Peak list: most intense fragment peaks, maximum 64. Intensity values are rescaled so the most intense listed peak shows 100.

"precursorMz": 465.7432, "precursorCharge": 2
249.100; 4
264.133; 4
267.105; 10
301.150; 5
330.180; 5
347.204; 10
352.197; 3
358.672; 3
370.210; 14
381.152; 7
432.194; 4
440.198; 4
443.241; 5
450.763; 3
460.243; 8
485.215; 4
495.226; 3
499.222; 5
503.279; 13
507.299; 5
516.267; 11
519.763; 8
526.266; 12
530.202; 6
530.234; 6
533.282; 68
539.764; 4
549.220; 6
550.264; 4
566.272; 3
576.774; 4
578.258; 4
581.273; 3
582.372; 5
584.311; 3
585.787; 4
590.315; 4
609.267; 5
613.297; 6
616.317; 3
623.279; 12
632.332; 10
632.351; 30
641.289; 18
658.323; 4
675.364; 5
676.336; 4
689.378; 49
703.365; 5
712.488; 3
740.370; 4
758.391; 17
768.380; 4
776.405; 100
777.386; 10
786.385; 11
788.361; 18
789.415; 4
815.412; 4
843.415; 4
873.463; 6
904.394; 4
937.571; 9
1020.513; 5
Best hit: GPSGVWTAR - 99%
Precursor error: -0.1 ppm; Measured neutral mass: 929.472 Da; Order taken from the database: T7-R9
Fragment matches:
249.100; 4 = ?
264.133; 4 = ?
267.105; 10 = ?
301.150; 5 = ?
330.180; 5 = y3-NH3
347.204; 10 = y3
352.197; 3 = ?
358.672; 3 = ?
370.210; 14 = ?
381.152; 7 = ?
432.194; 4 = ?
440.198; 4 = ?
443.241; 5 = ?
450.763; 3 = ?
460.243; 8 = ?
485.215; 4 = ?
495.226; 3 = ?
499.222; 5 = ?
503.279; 13 = ?
507.299; 5 = ?
516.267; 11 = ?
519.763; 8 = ?
526.266; 12 = ?
530.202; 6 = ?
530.234; 6 = ?
533.282; 68 = y4
539.764; 4 = ?
549.220; 6 = ?
550.264; 4 = ?
566.272; 3 = b6-H2O
576.774; 4 = ?
578.258; 4 = ?
581.273; 3 = ?
582.372; 5 = ?
584.311; 3 = ?
585.787; 4 = ?
590.315; 4 = ?
609.267; 5 = ?
613.297; 6 = ?
616.317; 3 = ?
623.279; 12 = ?
632.332; 10 = ?
632.351; 30 = y5
641.289; 18 = ?
658.323; 4 = ?
675.364; 5 = ?
676.336; 4 = ?
689.378; 49 = y6
703.365; 5 = ?
712.488; 3 = ?
740.370; 4 = ?
758.391; 17 = y7-H2O
768.380; 4 = ?
776.405; 100 = y7
777.386; 10 = ?
786.385; 11 = ?
788.361; 18 = ?
789.415; 4 = ?
815.412; 4 = ?
843.415; 4 = ?
873.463; 6 = y8
904.394; 4 = ?
937.571; 9 = ?
1020.513; 5 = ?

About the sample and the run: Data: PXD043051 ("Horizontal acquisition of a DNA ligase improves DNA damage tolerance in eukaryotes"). Sample: Adineta vaga. Recorded for this sample: material: whole animal soluble protein extract. Digestion was done with trypsin. The data come from timsTOF Pro.